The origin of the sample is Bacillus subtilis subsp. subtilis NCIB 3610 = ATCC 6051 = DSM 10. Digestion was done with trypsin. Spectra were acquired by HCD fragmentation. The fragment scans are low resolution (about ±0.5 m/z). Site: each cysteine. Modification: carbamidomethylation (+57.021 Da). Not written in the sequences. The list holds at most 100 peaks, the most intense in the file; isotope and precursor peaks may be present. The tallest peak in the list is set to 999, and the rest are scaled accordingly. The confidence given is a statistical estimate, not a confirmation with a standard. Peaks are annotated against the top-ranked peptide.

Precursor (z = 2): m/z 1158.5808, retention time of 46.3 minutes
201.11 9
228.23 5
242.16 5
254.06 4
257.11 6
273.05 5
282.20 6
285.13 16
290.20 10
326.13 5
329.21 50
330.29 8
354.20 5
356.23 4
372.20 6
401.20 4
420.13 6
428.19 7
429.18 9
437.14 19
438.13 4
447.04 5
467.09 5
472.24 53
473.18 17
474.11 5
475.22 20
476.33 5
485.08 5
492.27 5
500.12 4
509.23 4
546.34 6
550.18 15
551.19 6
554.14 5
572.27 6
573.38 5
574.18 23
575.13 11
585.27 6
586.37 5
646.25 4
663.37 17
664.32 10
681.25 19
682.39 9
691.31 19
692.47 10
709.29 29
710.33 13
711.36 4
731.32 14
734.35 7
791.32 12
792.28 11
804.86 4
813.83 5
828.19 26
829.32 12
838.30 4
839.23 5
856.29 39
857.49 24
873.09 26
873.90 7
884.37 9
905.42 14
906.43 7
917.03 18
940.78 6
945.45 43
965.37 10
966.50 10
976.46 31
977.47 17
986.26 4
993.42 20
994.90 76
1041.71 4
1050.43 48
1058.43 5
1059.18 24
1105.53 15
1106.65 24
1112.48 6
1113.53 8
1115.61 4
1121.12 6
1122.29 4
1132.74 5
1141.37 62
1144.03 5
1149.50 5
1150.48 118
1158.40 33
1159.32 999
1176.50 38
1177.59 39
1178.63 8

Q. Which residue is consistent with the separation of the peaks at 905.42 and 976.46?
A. The interval measures 71.04 and matches alanine (A), residue mass 71.04.

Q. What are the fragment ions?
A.
  290.20 y2 +DR
  437.14 y3 +F
  550.18 y4 +L
  663.37 y5 +L
  734.35 y6 +A
  791.32 y7 +G
  905.42 y8 +N
  976.46 y9 +A
  1105.53 y10 +E
  1176.50 y11 +A
  731.32 y13++ +HF
  873.09 y15++ +HF
  945.45 y17++ +GS
  994.90 y18++ +V
  1058.43 y19++ +Q
  201.11 b2 +SI
  329.21 b3 +Q
  428.19 b4 +V
  572.27 b6 +GS
  709.29 b7 +H
  856.29 b8 +F
  993.42 b9 +H
  273.05 y2-NH3
  420.13 y3-NH3
  646.25 y5-NH3
  554.14 b6-H2O
  691.31 b7-H2O
  838.30 b8-H2O
  681.25 a7
  965.37 a9
  1112.48 a10
  1150.48 precursor-NH3++
  438.13 y3 M+1
  551.19 y4 M+1
  664.32 y5 M+1
  692.47 b7-H2O M+1
  710.33 b7 M+1
  906.43 y8 M+1
  977.47 y9 M+1

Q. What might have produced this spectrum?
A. SIQVGSHFHFAEANGALLFDR [firm, 99%]

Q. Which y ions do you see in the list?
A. y2, y3, y4, y5, y6, y7, y8, y9, y10, y11, y13, y15, y17, y18 and y19.